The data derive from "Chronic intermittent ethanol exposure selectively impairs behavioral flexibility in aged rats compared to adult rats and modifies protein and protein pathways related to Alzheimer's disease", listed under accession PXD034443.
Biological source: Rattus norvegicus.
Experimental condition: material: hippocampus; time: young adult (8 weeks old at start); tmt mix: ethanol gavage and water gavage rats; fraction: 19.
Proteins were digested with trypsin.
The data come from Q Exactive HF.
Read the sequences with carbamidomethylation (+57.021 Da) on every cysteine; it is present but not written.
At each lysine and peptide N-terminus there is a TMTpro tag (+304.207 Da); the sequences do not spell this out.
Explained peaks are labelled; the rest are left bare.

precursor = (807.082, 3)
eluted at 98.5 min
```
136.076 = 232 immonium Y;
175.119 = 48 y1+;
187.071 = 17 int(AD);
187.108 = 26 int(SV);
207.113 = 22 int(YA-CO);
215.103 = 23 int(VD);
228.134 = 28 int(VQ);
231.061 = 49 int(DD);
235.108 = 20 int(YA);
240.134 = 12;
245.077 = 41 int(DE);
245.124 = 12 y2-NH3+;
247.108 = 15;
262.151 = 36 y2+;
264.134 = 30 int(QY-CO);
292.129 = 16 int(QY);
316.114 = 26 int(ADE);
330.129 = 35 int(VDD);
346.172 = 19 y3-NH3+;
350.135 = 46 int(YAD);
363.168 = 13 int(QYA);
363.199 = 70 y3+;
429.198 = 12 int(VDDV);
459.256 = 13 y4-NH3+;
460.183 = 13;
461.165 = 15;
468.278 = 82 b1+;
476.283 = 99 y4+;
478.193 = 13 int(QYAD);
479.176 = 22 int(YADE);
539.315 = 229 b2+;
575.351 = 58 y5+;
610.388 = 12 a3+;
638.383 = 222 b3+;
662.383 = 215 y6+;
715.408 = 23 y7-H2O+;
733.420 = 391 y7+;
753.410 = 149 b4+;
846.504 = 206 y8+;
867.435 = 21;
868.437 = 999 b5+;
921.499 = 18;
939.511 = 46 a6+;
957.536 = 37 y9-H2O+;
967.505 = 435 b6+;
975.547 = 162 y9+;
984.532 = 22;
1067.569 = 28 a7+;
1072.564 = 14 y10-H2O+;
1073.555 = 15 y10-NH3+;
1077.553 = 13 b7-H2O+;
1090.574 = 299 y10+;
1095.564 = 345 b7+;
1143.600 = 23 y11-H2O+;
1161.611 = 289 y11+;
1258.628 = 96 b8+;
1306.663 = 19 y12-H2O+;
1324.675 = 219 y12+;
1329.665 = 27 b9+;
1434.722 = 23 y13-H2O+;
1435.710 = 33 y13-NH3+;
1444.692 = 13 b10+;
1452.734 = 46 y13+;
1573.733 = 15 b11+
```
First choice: YAVDDVQYADEIASVLTSR
Assignment confidence: very strong
PTMs: only the fixed ones
Elemental formula: C100[13C]7H168N24[15N]2O37
Monoisotopic mass: 2418.2239 Da
Explained intensity: 98%
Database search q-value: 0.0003
Protein: Xaa-Pro dipeptidase (Pepd, Q5I0D7)
Protein positions: 121-139
Organism: Rattus norvegicus
Measured neutral mass: 2418.224 Da
Stretches of unproven order: none